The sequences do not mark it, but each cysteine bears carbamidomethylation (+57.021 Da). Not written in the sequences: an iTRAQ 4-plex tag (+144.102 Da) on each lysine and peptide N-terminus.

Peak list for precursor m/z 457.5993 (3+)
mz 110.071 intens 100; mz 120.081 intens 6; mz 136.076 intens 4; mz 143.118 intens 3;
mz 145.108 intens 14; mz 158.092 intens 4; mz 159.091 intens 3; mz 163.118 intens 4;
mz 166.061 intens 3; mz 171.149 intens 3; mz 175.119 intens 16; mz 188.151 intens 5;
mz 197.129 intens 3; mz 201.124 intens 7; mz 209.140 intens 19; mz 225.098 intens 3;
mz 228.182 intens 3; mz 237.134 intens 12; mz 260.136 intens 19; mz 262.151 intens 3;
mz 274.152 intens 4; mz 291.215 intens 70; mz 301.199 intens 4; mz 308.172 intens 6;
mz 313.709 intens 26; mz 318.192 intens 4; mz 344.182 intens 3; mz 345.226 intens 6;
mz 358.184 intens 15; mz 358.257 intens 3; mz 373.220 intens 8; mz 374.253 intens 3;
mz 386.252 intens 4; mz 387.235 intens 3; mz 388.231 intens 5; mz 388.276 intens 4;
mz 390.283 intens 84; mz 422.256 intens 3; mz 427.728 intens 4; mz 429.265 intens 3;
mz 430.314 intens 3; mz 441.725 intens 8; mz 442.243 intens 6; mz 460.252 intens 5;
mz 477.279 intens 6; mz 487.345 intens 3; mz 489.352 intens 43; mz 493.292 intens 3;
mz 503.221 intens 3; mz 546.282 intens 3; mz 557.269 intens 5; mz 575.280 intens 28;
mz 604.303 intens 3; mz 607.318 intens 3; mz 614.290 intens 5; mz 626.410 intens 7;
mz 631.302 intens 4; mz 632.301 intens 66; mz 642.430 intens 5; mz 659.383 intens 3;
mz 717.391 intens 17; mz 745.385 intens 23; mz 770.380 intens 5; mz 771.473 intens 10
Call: DLSDGIHVVK (99%)
Modifications: only the fixed ones; Elemental formula: C55[13C]6H103N15[15N]2O18; Precursor error: -3.5 ppm; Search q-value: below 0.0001; Protein match: Cytoskeleton-associated protein 4 (Ckap4, Q8BMK4); Residues: 193-202; Organism: Mus musculus
Assignments:
mz 110.071 intens 100 "H immonium"; mz 120.081 intens 6 "unassigned"; mz 136.076 intens 4 "unassigned"; mz 143.118 intens 3 "unassigned";
mz 145.108 intens 14 "tag ion"; mz 158.092 intens 4 "unassigned"; mz 159.091 intens 3 "unassigned"; mz 163.118 intens 4 "unassigned";
mz 166.061 intens 3 "unassigned"; mz 171.149 intens 3 "unassigned"; mz 175.119 intens 16 "unassigned"; mz 188.151 intens 5 "unassigned";
mz 197.129 intens 3 "unassigned"; mz 201.124 intens 7 "int LS"; mz 209.140 intens 19 "int HV-CO"; mz 225.098 intens 3 "unassigned";
mz 228.182 intens 3 "unassigned"; mz 237.134 intens 12 "int HV"; mz 260.136 intens 19 "b1"; mz 262.151 intens 3 "unassigned";
mz 274.152 intens 4 "unassigned"; mz 291.215 intens 70 "y1"; mz 301.199 intens 4 "unassigned"; mz 308.172 intens 6 "int GIH";
mz 313.709 intens 26 "y4++"; mz 318.192 intens 4 "unassigned"; mz 344.182 intens 3 "unassigned"; mz 345.226 intens 6 "a2";
mz 358.184 intens 15 "unassigned"; mz 358.257 intens 3 "unassigned"; mz 373.220 intens 8 "b2"; mz 374.253 intens 3 "unassigned";
mz 386.252 intens 4 "unassigned"; mz 387.235 intens 3 "unassigned"; mz 388.231 intens 5 "unassigned"; mz 388.276 intens 4 "unassigned";
mz 390.283 intens 84 "y2"; mz 422.256 intens 3 "unassigned"; mz 427.728 intens 4 "unassigned"; mz 429.265 intens 3 "unassigned";
mz 430.314 intens 3 "unassigned"; mz 441.725 intens 8 "b7++"; mz 442.243 intens 6 "b3-H2O"; mz 460.252 intens 5 "b3";
mz 477.279 intens 6 "unassigned"; mz 487.345 intens 3 "unassigned"; mz 489.352 intens 43 "y3"; mz 493.292 intens 3 "unassigned";
mz 503.221 intens 3 "unassigned"; mz 546.282 intens 3 "unassigned"; mz 557.269 intens 5 "b4-H2O"; mz 575.280 intens 28 "b4";
mz 604.303 intens 3 "a5"; mz 607.318 intens 3 "unassigned"; mz 614.290 intens 5 "b5-H2O"; mz 626.410 intens 7 "y4";
mz 631.302 intens 4 "unassigned"; mz 632.301 intens 66 "b5"; mz 642.430 intens 5 "unassigned"; mz 659.383 intens 3 "unassigned";
mz 717.391 intens 17 "a6"; mz 745.385 intens 23 "b6"; mz 770.380 intens 5 "unassigned"; mz 771.473 intens 10 "unassigned"

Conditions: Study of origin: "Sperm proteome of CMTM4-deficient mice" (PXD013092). The analysed material came from Mus musculus. Experimental condition: material: sperm; itraq mix: Cmtm4 knockout and wild type. Peptides were produced with trypsin as the protease. The mass spectrometer was Q Exactive.